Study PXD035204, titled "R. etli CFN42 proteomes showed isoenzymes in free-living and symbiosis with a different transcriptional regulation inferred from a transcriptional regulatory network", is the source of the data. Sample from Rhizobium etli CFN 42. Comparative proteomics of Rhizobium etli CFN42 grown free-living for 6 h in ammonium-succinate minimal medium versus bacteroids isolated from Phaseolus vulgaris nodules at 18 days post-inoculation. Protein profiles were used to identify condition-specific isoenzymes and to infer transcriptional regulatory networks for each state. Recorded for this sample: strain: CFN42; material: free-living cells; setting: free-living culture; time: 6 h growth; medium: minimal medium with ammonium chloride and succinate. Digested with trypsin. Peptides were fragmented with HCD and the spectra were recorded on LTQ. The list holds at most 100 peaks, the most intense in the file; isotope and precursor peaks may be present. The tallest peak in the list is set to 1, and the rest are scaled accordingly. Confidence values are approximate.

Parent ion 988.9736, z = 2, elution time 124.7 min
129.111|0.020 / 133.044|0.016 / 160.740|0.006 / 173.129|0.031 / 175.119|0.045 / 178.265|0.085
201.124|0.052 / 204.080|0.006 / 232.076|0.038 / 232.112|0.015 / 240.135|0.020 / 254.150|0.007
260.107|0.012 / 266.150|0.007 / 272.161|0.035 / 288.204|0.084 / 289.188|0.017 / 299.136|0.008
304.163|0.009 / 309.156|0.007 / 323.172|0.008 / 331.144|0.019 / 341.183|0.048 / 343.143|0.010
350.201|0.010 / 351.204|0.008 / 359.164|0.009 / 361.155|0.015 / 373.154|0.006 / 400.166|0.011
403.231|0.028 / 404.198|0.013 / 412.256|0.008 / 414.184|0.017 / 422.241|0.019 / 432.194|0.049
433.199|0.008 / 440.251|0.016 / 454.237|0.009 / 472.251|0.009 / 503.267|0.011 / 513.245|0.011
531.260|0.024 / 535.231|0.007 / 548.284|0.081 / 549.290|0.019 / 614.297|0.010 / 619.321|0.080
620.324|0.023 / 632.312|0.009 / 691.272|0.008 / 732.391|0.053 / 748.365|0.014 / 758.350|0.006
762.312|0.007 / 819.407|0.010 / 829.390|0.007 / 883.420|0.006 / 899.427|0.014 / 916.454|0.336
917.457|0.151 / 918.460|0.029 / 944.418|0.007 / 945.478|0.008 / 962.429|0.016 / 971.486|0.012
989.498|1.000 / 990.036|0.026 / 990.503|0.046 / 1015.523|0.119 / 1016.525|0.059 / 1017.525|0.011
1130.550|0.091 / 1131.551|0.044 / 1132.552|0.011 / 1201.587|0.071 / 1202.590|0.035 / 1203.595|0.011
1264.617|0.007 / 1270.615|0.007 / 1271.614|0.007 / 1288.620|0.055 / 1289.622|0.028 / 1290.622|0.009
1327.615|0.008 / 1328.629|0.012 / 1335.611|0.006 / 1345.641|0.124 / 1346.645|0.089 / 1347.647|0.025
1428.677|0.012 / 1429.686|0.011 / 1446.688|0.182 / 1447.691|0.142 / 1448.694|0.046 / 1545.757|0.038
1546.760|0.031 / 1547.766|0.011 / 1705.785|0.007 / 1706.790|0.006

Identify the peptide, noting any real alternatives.
SIAC(cam)VTGSADVPAEAPFER
Chance of being right: 0.99

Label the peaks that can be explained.
175.12 = y1 | 304.16 = y2 | 548.28 = y4 | 619.32 = y5 | 748.37 = y6 | 819.41 = y7 | 916.45 = y8 | 1015.52 = y9 | 1130.55 = y10 | 1201.59 = y11 | 1288.62 = y12 | 1345.64 = y13 | 1446.69 = y14 | 1545.76 = y15 | 1705.79 = y16 | 201.12 = b2 | 272.16 = b3 | 432.19 = b4 | 531.26 = b5 | 632.31 = b6 | 962.43 = b10 | 899.43 = y8-17 | 1270.62 = y12-18 | 1428.68 = y14-18 | 254.15 = b3-18 | 414.18 = b4-18 | 513.25 = b5-18 | 614.30 = b6-18 | 758.35 = b8-18 | 829.39 = b9-18 | 944.42 = b10-18 | 173.13 = a2 | 404.20 = a4 | 503.27 = a5 | 204.08 = internal AC(cam)-28 | 232.08 = internal AC(cam) | 232.11 = internal C(cam)V-28 | 260.11 = internal C(cam)V | 331.14 = internal AC(cam)V | 343.14 = internal C(cam)VT-18 | 361.16 = internal C(cam)VT | 133.04 = C(cam) immonium | 433.20 = b4 isotope | 549.29 = y4 isotope | 620.32 = y5 isotope | 917.46 = y8 isotope | 918.46 = y8 2nd isotope | 1016.53 = y9 isotope | 1017.53 = y9 2nd isotope | 1131.55 = y10 isotope | 1132.55 = y10 2nd isotope | 1202.59 = y11 isotope | 1203.60 = y11 2nd isotope | 1271.61 = y12-18 isotope | 1289.62 = y12 isotope | 1290.62 = y12 2nd isotope | 1346.65 = y13 isotope | 1347.65 = y13 2nd isotope | 1429.69 = y14-18 isotope | 1447.69 = y14 isotope | 1448.69 = y14 2nd isotope | 1546.76 = y15 isotope | 1547.77 = y15 2nd isotope | 1706.79 = y16 isotope

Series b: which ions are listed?
b2, b3, b4, b5, b6 and b10.

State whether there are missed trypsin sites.
No site was missed.